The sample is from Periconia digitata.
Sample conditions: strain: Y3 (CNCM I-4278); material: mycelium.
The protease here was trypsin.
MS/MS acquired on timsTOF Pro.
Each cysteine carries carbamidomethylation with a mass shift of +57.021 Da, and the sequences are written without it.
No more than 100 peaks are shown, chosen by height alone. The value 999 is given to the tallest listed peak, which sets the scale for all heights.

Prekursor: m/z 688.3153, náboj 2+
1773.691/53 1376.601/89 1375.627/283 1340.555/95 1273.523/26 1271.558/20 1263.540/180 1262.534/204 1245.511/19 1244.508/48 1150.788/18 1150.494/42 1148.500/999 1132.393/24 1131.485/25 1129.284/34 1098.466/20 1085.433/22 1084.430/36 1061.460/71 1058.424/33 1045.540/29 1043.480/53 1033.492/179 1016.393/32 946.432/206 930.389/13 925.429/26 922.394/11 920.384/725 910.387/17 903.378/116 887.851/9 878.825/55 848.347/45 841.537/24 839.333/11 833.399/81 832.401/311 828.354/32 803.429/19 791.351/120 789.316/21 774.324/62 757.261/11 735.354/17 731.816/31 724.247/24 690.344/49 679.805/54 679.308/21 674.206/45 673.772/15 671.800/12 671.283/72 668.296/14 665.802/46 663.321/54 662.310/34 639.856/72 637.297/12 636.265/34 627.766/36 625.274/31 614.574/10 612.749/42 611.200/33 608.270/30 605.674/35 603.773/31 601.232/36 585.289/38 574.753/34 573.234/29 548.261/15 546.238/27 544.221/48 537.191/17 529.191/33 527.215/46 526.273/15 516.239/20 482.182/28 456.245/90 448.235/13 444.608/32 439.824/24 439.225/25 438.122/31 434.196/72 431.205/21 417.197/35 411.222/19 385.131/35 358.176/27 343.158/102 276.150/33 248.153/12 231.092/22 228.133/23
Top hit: INDIEENNDATK
Est. probability: 99%
Monoisotopic mass: 1374.6263 Da
Share of listed intensity explained: 54%
Taxon: Periconia digitata
Neutral mass: 1374.616 Da
Marked peaks:
| m/z | ion |
|---|---|
| 228.133 | b2 |
| 343.158 | b3 |
| 417.197 | y4-17 |
| 439.225 | b4-17 |
| 456.245 | b4 |
| 548.261 | y5 |
| 574.753 | y10(2+) |
| 585.289 | b5 |
| 662.310 | y6 |
| 679.308 | prec-18(2+) |
| 679.805 | prec-17(2+) |
| 774.324 | y7-17 |
| 791.351 | y7 |
| 828.354 | b7 |
| 903.378 | y8-17 |
| 920.384 | y8 |
| 1033.492 | y9 |
| 1131.485 | y10-17 |
| 1148.500 | y10 |
| 1244.508 | y11-18 |
| 1245.511 | y11-18 13C |
| 1262.534 | y11 |
| 1263.540 | y11 13C |
| 1375.627 | prec |